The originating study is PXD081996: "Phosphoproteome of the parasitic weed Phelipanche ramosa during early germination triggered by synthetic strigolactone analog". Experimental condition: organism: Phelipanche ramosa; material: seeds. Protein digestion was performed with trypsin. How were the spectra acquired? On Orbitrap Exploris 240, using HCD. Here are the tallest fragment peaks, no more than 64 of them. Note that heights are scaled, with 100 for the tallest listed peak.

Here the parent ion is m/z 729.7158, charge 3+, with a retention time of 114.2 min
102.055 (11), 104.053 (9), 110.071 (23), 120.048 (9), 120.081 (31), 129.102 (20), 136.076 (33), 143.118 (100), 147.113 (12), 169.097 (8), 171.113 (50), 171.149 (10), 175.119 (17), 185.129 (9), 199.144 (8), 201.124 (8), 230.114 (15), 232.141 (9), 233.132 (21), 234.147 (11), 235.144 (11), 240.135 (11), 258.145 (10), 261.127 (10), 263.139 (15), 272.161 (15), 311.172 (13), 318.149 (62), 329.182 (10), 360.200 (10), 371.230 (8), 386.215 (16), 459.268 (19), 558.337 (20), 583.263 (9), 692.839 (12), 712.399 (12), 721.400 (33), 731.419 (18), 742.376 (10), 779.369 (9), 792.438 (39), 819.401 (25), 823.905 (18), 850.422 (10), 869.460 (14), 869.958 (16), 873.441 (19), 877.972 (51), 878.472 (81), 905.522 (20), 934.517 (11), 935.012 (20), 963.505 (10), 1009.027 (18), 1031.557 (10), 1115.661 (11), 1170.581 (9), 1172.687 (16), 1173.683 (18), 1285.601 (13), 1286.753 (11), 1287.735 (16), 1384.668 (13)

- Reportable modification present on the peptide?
  No, none to report.

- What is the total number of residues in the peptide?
  The peptide is 21 residues long.

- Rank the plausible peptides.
  AVSAIVYVVDAADHDNLSISK - 99%

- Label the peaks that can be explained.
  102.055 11 none
104.053 9 none
110.071 23 imm. H
120.048 9 none
120.081 31 none
129.102 20 y1-H2O
136.076 33 imm. Y
143.118 100 a2
147.113 12 y1
169.097 8 none
171.113 50 b2
171.149 10 none
175.119 17 none
185.129 9 none
199.144 8 none
201.124 8 none
230.114 15 none
232.141 9 none
233.132 21 none
234.147 11 y2
235.144 11 none
240.135 11 b3-H2O
258.145 10 b3
261.127 10 none
263.139 15 none
272.161 15 internal SAI
311.172 13 b4-H2O
318.149 62 none
329.182 10 b4
360.200 10 none
371.230 8 internal VSAI
386.215 16 none
459.268 19 none
558.337 20 none
583.263 9 none
692.839 12 y13 2+
712.399 12 none
721.400 33 none
731.419 18 none
742.376 10 y14 2+
779.369 9 none
792.438 39 none
819.401 25 none
823.905 18 y15 2+
850.422 10 none
869.460 14 none
869.958 16 none
873.441 19 y16 2+
877.972 51 none
878.472 81 none
905.522 20 none
934.517 11 none
935.012 20 none
963.505 10 none
1009.027 18 y19 2+
1031.557 10 none
1115.661 11 none
1170.581 9 y11
1172.687 16 none
1173.683 18 none
1285.601 13 y12
1286.753 11 none
1287.735 16 none
1384.668 13 y13

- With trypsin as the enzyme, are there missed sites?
  Count: 0.

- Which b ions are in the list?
  b2, b3 and b4.